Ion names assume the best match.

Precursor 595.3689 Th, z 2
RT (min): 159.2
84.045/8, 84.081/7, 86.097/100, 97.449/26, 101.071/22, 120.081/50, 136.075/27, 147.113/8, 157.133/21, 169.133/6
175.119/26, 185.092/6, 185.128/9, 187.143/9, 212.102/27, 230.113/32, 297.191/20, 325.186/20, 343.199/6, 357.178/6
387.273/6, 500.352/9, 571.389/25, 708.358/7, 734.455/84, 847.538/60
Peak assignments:
| m/z | ion |
|---|---|
| 175.119 | y1+ +R |
| 387.273 | y3+ +LV |
| 500.352 | y4+ +L |
| 571.389 | y5+ +A |
| 734.455 | y6+ +Y |
| 847.538 | y7+ +L |
| 230.113 | b3+ +GAT |
| 343.199 | b4+ +L |
| 212.102 | b3-H2O+ |
| 325.186 | b4-H2O+ |
| 101.071 | a2+ |
| 157.133 | int. AL-CO |
| 185.128 | int. AL |
| 86.097 | Imm-L/I |
| 136.075 | Imm-Y |
Peptide call: GATLLYALLVR
How sure: 0.99
Modified residues: none
Formula: C56H96N14O14
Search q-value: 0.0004
Source protein: Neuralized-like protein 4 (Neurl4, Q5NCX5)
Species: Mus musculus
Precursor neutral mass: 1188.723 Da
Order taken from the database: G1-T3, L9-V10

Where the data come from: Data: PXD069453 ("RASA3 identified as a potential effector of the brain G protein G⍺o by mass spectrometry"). The biological material was derived from Mus musculus. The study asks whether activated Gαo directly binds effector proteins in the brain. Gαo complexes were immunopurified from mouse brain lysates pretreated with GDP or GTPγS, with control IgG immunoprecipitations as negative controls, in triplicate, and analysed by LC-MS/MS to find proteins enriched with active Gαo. Sample conditions: material: whole brain lysate immunoprecipitate; treatment: anti-Gαo IP, GTPγS; dose: 100 µM nucleotide; extract: gel plug in-gel tryptic digest. Protease used: trypsin. Source instrument: Q Exactive Plus.